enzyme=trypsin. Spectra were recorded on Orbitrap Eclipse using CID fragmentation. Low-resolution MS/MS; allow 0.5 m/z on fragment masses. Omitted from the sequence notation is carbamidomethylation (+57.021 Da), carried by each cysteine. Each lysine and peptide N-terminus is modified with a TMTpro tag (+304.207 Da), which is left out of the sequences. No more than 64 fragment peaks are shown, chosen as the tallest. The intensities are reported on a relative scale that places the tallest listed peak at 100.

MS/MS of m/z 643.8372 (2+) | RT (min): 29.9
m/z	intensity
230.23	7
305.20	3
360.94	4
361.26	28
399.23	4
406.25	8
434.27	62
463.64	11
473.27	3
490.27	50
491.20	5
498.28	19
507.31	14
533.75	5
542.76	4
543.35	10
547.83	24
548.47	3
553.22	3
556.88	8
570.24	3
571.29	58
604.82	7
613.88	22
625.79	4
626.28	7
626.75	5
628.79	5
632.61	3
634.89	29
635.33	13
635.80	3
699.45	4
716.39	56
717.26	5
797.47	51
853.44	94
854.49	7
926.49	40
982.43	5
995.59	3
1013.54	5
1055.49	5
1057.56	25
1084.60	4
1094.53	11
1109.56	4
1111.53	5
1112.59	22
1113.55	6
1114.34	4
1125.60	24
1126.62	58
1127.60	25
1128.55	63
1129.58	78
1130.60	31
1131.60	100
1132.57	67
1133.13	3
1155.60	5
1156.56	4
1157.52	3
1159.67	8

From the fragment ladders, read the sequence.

The precursor at m/z 643.8372, charge 2+, has a neutral mass of 1285.660 Da.

The y series is read from the C-terminus and starts from water plus a proton (19.018):
y 361.26: +342.24 = a gap that could be R + W
y 490.27: +129.01 = E
y 716.39: +226.12 = a gap that could be E + P, or L/I + L/I
y 853.44: +137.05 = H
Subtract the last y ion from the whole peptide (MH+): 433.23 = E with the terminal +304.21

In the b series, reading runs from the N-terminus and begins at a proton (1.007):
b1 434.27: +433.26 = E with the terminal +304.21
b2 571.29: +137.02 = H
b4 797.47: +226.18 = a gap that could be E + P, or L/I + L/I
b5 926.49: +129.02 = E
b6 1013.54: +87.05 = S
b7 1112.59: +99.05 = V
From the final b ion to the whole peptide (MH+ minus water): 156.07 = R

Putting the steps together: EH[gap 226.18]ESVR. This is not a full sequence.

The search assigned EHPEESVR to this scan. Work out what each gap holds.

The gap of 226.18 is PE, calculated 226.095.
Total: 1285.659 Da calculated, 1285.660 Da from the precursor.

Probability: 0.99
Matched peaks:
ion	m/z
y3	361.26
y4	490.27
y6	716.39
y7	853.44
b1	434.27
b2	571.29
b4	797.47
b5	926.49
b6	1013.54
b6 2+	507.31
b7	1112.59
y4-NH3	473.27
y6-NH3	699.45
b6-H2O	995.59
b6-H2O 2+	498.28
b7-H2O	1094.53
b7-H2O 2+	547.83
a1	406.25
a2	543.35
a7	1084.60
parent-H2O 2+	634.89
y4 isotope	491.20
y6 isotope	717.26
y7 isotope	854.49
b7 isotope	1113.55